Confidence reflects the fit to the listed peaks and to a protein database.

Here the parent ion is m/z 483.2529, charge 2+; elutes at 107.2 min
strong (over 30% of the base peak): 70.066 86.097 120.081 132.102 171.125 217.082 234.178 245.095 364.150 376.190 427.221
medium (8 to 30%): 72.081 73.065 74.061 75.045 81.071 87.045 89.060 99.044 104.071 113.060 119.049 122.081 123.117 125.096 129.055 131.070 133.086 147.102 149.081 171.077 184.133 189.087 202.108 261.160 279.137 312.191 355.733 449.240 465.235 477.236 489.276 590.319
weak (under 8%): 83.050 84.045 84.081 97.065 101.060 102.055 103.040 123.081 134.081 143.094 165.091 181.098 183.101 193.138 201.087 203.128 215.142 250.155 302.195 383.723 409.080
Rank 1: TDFLLPM[+15.9949]L (toss-up, 50%); else TDFLIPM[+15.9949]L (toss-up, 50%)
Mass alone cannot separate the I and L versions.
Neutral mass: 964.491 Da
What each peak is for the first candidate:
132.102 y1
279.137 y2
376.190 y3
489.276 y4
217.082 b2
364.150 b3
477.236 b4
590.319 b5
312.191 y3-64
74.061 a1
189.087 a2
449.240 a4
70.066 immonium P
86.097 immonium L/I
120.081 immonium F

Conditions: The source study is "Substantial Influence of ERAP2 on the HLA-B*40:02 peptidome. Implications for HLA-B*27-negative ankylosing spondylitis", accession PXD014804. The origin of the sample is Homo sapiens. The peptides under study were measured in the absence of a protease digestion step. Instrument: Q Exactive, HCD.